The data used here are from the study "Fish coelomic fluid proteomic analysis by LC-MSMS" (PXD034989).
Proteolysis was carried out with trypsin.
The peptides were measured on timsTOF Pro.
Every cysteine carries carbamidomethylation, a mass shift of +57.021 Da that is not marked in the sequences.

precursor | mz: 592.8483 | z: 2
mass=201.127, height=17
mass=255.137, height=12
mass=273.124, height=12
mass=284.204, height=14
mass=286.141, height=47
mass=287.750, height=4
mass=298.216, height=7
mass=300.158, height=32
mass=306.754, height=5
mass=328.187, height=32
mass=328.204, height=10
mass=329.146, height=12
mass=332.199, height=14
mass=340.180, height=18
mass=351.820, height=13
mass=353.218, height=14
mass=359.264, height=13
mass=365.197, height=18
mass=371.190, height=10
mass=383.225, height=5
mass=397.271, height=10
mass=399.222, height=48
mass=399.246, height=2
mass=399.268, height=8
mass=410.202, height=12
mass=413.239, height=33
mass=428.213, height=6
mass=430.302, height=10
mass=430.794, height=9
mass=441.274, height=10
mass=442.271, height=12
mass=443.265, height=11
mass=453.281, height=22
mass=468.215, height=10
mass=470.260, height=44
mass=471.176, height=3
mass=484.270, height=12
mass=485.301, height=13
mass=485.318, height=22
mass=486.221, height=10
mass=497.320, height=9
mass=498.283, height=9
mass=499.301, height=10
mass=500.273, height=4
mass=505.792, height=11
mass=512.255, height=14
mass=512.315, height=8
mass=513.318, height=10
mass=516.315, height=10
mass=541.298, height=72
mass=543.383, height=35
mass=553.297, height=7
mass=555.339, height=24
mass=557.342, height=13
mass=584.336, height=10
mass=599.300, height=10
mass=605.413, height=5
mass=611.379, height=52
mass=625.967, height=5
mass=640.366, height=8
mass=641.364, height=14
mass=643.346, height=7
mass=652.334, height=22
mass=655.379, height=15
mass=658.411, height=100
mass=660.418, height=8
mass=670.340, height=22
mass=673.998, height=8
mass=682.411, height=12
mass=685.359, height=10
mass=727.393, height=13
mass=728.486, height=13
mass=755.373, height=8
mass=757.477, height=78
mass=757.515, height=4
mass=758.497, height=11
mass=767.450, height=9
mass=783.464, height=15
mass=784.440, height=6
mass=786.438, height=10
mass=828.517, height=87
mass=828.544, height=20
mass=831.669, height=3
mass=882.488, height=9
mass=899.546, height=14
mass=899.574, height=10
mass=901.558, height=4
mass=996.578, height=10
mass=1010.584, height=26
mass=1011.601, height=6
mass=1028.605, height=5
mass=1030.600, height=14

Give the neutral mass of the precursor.
1183.682 Da, i.e. (m/z − 1.00728) × 2.

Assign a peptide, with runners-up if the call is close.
{"GVEAAVDLALVK": "99%"}

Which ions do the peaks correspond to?
286.141 -> b_3, 328.187 -> int(VDL), 359.264 -> y_3, 371.190 -> int(VEAA), 399.222 -> int(AVDL), 410.202 -> b_5-H2O, 413.239 -> int(DLAL), 428.213 -> b_5, 430.302 -> y_4, 441.274 -> y_9-H2O++, 505.792 -> y_10-H2O++, 543.383 -> y_5, 584.336 -> parent-NH3++, 658.411 -> y_6, 757.477 -> y_7, 828.517 -> y_8, 899.546 -> y_9, 1010.584 -> y_10-H2O, 1028.605 -> y_10